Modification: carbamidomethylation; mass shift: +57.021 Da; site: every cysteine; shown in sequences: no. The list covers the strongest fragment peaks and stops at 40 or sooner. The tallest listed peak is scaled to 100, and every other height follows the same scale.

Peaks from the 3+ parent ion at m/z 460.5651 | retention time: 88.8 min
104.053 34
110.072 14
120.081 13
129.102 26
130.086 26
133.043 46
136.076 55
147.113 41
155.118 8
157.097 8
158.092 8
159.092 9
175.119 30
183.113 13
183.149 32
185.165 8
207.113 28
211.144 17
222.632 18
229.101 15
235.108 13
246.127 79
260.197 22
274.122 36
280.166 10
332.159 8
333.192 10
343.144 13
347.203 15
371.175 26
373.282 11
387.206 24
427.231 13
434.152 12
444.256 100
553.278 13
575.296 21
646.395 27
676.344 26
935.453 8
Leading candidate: YAPICVTMPTAR
Chance of being right: 99%
Next best: nothing close
Formula: C60H98N16O17S2; Monoisotopic mass: 1378.6737 Da; Explained intensity: 66%; Bond coverage: 7 of 11; Neutral mass: 1378.673 Da; Residues whose order the peaks leave open: Y1-A2, I4-V6, T10-A11
Labelled peaks:
| m/z | ion |
|---|---|
| 175.119 | y_1 |
| 347.203 | y_3 |
| 444.256 | y_4 |
| 222.632 | y_4(2+) |
| 575.296 | y_5 |
| 676.344 | y_6 |
| 235.108 | b_2 |
| 332.159 | b_3 |
| 158.092 | y_1-NH3 |
| 427.231 | b_4-H2O |
| 207.113 | a_2 |
| 183.149 | internal PI-CO |
| 211.144 | internal PI |
| 229.101 | internal MP |
| 246.127 | internal IC-CO |
| 274.122 | internal IC |
| 371.175 | internal PIC |
| 104.053 | imm. M |
| 133.043 | imm. C(cam) |
| 136.076 | imm. Y |

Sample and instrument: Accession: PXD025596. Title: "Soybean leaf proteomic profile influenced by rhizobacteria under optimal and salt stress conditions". Sample source (organism): Glycine max. Recorded for this sample: material: leaf; setting: growth chamber, vermiculite; time: 28 days after planting. The protease here was trypsin. Acquired on Q Exactive HF.